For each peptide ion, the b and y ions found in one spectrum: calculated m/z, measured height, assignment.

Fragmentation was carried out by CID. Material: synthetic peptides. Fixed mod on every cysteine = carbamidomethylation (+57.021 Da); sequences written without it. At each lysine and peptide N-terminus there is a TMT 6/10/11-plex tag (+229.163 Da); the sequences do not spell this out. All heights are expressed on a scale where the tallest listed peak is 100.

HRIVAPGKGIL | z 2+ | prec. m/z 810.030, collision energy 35
358.747=1% [y5++]
367.229=7% [b1+]
480.801=12% [b7++]
523.330=12% [b2+]
548.868=1% [y9++]
626.919=7% [y10++]
636.414=7% [b3+]
659.465=45% [y4+]
687.940=49% [b9++]
716.487=8% [y5+]
735.483=41% [b4+]
744.482=100% [b10++]
813.540=18% [y6+]
884.577=34% [y7+]
903.573=2% [b6+]
960.594=2% [b7+]
983.645=9% [y8+]
1096.729=19% [y9+]
1252.830=4% [y10+]

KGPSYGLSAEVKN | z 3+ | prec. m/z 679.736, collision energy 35
294.218=4% [b1++]
322.728=4% [b2++]
371.255=2% [b3++]
414.771=17% [b4++]
490.319=25% [y2+]
496.302=17% [b5++]
524.813=79% [b6++]
581.355=100% [b7++]
587.428=12% [b1+]
589.387=29% [y3+]
624.871=60% [b8++]
644.450=4% [b2+]
648.854=2% [y10++]
660.390=42% [b9++]
718.430=21% [y4+]
724.911=69% [b10++]
725.891=63% [y12++]
774.445=50% [b11++]
789.467=19% [y5+]
828.534=2% [b4+]
876.499=48% [y6+]
953.074=12% [b12++]
989.583=6% [y7+]
991.598=4% [b5+]
1046.604=12% [y8+]
1048.619=6% [b6+]
1161.703=4% [b7+]
1209.668=2% [y9+]
1450.774=2% [y12+]

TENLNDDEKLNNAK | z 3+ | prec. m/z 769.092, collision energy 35
331.218=6% [b1+]
376.276=18% [y1+]
447.313=73% [y2+]
460.260=15% [b2+]
561.356=42% [y3+]
573.374=33% [y6++]
574.303=13% [b3+]
637.895=100% [y7++]
675.399=15% [y4+]
687.387=18% [b4+]
695.409=71% [y8++]
752.922=13% [y9++]
759.396=39% [b9++]
788.483=9% [y5+]
801.430=14% [b5+]
809.944=5% [y10++]
815.938=39% [b10++]
866.486=6% [y11++]
872.960=72% [b11++]
916.457=61% [b6+]
923.507=20% [y12++]
929.981=9% [b12++]
965.500=14% [b13++]
988.028=8% [y13++]
1031.484=65% [b7+]
1145.741=1% [y6+]
1160.527=14% [b8+]
1517.785=1% [b9+]
1630.869=2% [b10+]

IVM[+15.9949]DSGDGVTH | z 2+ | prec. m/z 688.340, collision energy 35
257.124=62% [y2+]
343.254=19% [b1+]
356.193=5% [y3+]
413.214=71% [y4+]
442.323=19% [b2+]
517.216=5% [y10++]
528.241=14% [y5+]
585.263=24% [y6+]
589.358=14% [b3+]
672.295=100% [y7+]
704.385=67% [b4+]
787.322=5% [y8+]
791.417=14% [b5+]
848.439=14% [b6+]
934.357=10% [y9+]
963.465=90% [b7+]
1020.487=29% [b8+]
1033.426=14% [y10+]
1119.555=95% [b9+]
1220.603=76% [b10+]

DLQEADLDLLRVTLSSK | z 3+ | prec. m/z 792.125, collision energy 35
345.197=9% [b1+]
376.276=6% [y1+]
458.281=4% [b2+]
463.308=4% [y2+]
510.324=3% [y7++]
550.340=7% [y3+]
566.866=2% [y8++]
586.340=8% [b3+]
623.408=100% [y9++]
663.424=6% [y4+]
680.922=3% [y10++]
715.382=13% [b4+]
737.464=73% [y11++]
756.417=11% [b11++]
764.472=12% [y5+]
805.951=3% [b12++]
830.496=17% [y13++]
856.475=2% [b13++]
863.540=7% [y6+]
895.017=7% [y14++]
901.446=39% [b6+]
913.017=2% [b14++]
956.533=1% [b15++]
959.046=6% [y15++]
1000.049=2% [b16++]
1014.531=2% [b7+]
1015.588=17% [y16++]
1019.641=1% [y7+]
1129.557=29% [b8+]
1132.725=1% [y8+]
1242.641=2% [b9+]
1245.809=2% [y9+]
1355.726=2% [b10+]

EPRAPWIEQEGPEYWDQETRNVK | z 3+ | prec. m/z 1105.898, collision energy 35
359.213=7% [b1+]
376.276=15% [y1+]
423.772=19% [y5++]
475.344=4% [y2+]
552.322=89% [y7++]
589.387=15% [y3+]
604.835=7% [b8++]
612.367=7% [b3+]
668.864=4% [b9++]
683.404=4% [b4+]
702.875=4% [y9++]
733.385=15% [b10++]
761.896=7% [b11++]
784.407=37% [y10++]
846.536=11% [y5+]
874.944=7% [b13++]
897.455=15% [y12++]
925.965=100% [y13++]
956.476=15% [b14++]
990.487=11% [y14++]
1049.515=11% [b15++]
1054.516=19% [y15++]
1079.620=11% [b7+]
1119.037=4% [y16++]
1175.579=4% [y17++]
1208.662=22% [b8+]
1218.664=11% [y8+]
1235.579=4% [b18++]
1317.145=19% [y19++]
1336.721=7% [b9+]
1352.664=11% [y20++]
1364.154=11% [b20++]
1404.743=7% [y9+]
1421.175=11% [b21++]
1465.764=33% [b10+]
1470.709=19% [b22++]
1479.241=30% [y22++]
1522.785=7% [b11+]
1567.807=7% [y10+]
1748.880=11% [b13+]